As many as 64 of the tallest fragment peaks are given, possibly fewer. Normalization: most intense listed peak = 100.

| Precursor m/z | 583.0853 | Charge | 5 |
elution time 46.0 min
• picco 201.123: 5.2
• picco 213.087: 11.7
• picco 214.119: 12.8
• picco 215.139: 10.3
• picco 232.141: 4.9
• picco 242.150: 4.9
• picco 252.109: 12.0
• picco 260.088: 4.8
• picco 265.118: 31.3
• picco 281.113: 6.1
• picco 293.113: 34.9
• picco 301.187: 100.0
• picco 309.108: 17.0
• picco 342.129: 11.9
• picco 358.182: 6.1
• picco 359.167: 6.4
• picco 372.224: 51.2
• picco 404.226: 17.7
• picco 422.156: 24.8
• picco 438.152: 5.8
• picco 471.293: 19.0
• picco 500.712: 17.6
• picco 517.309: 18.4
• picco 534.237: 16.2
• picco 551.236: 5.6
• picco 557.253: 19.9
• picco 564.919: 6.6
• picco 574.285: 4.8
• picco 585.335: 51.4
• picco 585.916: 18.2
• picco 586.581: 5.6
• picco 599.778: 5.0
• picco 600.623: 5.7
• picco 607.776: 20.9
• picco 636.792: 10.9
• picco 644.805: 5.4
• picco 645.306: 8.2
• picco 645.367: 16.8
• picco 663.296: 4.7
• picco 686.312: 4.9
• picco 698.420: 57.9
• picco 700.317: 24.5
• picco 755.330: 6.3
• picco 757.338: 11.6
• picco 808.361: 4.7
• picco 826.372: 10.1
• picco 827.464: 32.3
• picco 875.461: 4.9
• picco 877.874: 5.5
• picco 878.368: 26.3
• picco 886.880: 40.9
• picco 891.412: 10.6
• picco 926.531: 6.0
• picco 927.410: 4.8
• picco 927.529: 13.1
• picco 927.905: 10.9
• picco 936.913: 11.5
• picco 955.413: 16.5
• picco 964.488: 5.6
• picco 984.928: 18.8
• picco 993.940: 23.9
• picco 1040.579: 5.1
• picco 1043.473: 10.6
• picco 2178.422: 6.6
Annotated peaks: 301.187 = y3; 372.224 = y4; 471.293 = y5; 585.335 = y6; 698.420 = y7; 827.464 = y8; 926.531 = y9; 1040.579 = y10; 252.109 = b2; 500.712 = b8^2+; 557.253 = b9^2+; 607.776 = b10^2+; 700.317 = b12^2+; 757.338 = b13^2+; 534.237 = b14^3+; 886.880 = b16^2+; 808.361 = b7-CH4SO; 877.874 = b16-H2O^2+; 878.368 = b16-NH3^2+; 927.410 = b17-H2O^2+; 927.905 = b17-NH3^2+; 984.928 = b18-NH3^2+; 214.119 = VN internal; 215.139 = LT internal; 242.150 = QL internal; 260.088 = SGD internal
What it could be:
#1 NHKEEM[Oxidation]SQLTGQNSGDVNVEINVAPGK, confident
Modified residues: oxidation on M6 | Chemical formula: C119H195N37O46S | Intensity explained: 58% | Backbone bonds with an ion: 16 of 26 | Protein's organism: Homo sapiens | Residues the ladder does not order: N1-H2, K3-Q8, G11-Q12, G15-D16, P25-K27

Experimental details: Sampled organism(s): Homo sapiens. Sample details: strain: A549; material: cells; treatment: TNF-alpha; extract: FLAG-TNF receptor complex pull-down, in-gel digestion; method: SILAC labelling; fraction: 7. Digestion was done with trypsin. How were the ions fragmented? By HCD.